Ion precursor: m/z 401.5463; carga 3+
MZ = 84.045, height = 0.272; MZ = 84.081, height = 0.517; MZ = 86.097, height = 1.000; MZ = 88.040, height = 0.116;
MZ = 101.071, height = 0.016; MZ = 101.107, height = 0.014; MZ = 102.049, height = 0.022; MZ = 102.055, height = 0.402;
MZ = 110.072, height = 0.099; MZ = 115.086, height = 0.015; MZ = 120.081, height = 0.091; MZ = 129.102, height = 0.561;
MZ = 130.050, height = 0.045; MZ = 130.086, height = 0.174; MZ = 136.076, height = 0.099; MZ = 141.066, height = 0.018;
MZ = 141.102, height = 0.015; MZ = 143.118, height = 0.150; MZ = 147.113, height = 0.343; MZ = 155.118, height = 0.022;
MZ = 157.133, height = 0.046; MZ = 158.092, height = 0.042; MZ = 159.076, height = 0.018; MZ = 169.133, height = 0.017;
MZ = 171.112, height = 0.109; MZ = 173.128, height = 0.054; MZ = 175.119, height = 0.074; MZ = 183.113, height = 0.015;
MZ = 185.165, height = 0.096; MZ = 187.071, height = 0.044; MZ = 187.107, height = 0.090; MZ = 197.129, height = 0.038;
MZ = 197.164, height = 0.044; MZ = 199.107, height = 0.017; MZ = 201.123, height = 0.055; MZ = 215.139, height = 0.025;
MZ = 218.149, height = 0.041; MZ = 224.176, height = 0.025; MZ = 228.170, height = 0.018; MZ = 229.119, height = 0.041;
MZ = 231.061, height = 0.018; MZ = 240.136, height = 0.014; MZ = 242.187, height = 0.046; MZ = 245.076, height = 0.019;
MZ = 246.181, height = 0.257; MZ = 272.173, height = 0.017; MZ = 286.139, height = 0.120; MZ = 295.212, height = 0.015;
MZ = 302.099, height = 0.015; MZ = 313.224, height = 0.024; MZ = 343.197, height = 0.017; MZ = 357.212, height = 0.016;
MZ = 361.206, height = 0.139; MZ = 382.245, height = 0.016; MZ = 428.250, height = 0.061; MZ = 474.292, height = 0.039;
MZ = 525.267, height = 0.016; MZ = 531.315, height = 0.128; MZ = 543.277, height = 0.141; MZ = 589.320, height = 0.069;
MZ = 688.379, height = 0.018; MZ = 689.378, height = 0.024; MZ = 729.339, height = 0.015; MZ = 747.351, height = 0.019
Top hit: KIADDEGIDVK - 99%
Modifications: none; Formula: C51H87N13O20; Calculated monoisotopic mass: 1201.6190 Da; Precursor mass error: -1.6 ppm; Bond coverage: 9 of 10; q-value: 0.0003; Precursor neutral mass: 1201.617 Da
Fragment ions: 84.045 immonium E-H2O; 84.081 immonium K-NH3; 86.097 immonium L/I; 88.040 immonium D; 101.107 a1; 102.055 immonium E; 129.102 y1-H2O; 130.086 y1-NH3; 147.113 y1; 224.176 b2-H2O; 228.170 y2-H2O; 242.187 b2; 246.181 y2; 286.139 int. GID; 295.212 b3-H2O; 302.099 int. ADD; 313.224 b3; 343.197 y3-H2O; 361.206 y3; 428.250 b4; 474.292 y4; 525.267 b5-H2O; 531.315 y5; 543.277 b5; 729.339 b7

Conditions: Conditions of this sample: organism: marine phytoplankton community (marine metagenome); material: seawater particulate biomass on GFF filter; setting: coastal Antarctic surface ocean, shipboard incubation. Protein cleavage by trypsin. The experiment used Orbitrap Fusion as its mass spectrometer.